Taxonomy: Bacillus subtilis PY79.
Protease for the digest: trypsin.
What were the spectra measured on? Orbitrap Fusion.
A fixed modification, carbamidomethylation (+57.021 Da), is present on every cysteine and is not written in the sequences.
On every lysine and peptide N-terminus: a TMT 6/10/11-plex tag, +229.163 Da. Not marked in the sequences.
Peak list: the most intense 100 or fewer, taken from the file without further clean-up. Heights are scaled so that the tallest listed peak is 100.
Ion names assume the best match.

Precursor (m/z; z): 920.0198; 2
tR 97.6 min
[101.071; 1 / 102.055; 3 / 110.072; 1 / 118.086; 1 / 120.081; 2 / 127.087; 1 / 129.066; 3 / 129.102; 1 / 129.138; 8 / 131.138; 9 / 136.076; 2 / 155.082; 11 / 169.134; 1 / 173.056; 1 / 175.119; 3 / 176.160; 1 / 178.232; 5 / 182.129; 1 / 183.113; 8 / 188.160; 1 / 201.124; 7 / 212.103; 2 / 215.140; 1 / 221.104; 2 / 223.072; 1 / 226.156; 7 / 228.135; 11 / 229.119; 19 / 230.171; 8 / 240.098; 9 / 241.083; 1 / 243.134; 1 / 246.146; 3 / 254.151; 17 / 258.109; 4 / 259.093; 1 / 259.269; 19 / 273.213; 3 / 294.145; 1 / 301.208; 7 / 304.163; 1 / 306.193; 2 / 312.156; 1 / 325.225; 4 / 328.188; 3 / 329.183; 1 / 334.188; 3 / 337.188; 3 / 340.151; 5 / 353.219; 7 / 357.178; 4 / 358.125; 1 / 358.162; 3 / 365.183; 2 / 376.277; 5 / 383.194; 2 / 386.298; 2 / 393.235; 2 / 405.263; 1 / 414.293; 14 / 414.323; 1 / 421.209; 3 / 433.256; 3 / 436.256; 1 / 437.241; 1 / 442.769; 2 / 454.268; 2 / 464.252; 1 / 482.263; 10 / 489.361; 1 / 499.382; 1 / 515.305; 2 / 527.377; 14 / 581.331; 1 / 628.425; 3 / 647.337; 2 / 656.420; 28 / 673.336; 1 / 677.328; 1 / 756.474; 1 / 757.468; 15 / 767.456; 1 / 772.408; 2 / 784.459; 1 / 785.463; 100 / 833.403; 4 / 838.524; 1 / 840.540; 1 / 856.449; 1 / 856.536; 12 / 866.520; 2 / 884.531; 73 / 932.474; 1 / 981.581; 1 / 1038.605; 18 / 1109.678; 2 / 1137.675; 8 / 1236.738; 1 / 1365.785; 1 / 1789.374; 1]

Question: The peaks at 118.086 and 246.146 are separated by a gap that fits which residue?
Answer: The interval measures 128.060 and matches glutamine (Q), residue mass 128.059.

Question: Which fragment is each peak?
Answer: y1 at 118.086; y2 at 246.146; b1 at 301.208; b2 at 414.293; b3 at 527.377; b4 at 656.420; b5 at 785.463; b6 at 884.531; b7 at 981.581; b8 at 1038.605; b9 at 1137.675; b10 at 1236.738; b11 at 1365.785; y2-H2O at 228.135; y2-NH3 at 229.119; y3-H2O at 357.178; y3-NH3 at 358.162; b5-H2O at 767.456; b6-H2O at 866.520; a1 at 273.213; a2 at 386.298; a3 at 499.382; a4 at 628.425; a5 at 757.468; a6 at 856.536; a9 at 1109.678; int(PG-CO) at 127.087; int(PG) at 155.082; int(LE-CO) at 215.140; int(EQ-H2O) at 240.098; int(EE-H2O) at 241.083; int(LE) at 243.134; int(VPG) at 254.151; int(EQ) at 258.109; int(EE) at 259.093; int(VVE) at 328.188; int(VPGV) at 353.219; int(EVPG) at 383.194; int(PGVVE) at 482.263; int(PGVVEV) at 581.331; Q immonium at 101.071; E immonium at 102.055; tag ion at 230.171; reporter ion at 129.138; reporter ion at 131.138

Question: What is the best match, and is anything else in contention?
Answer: {"ALLEEVPGVVEVEQV": "99%"}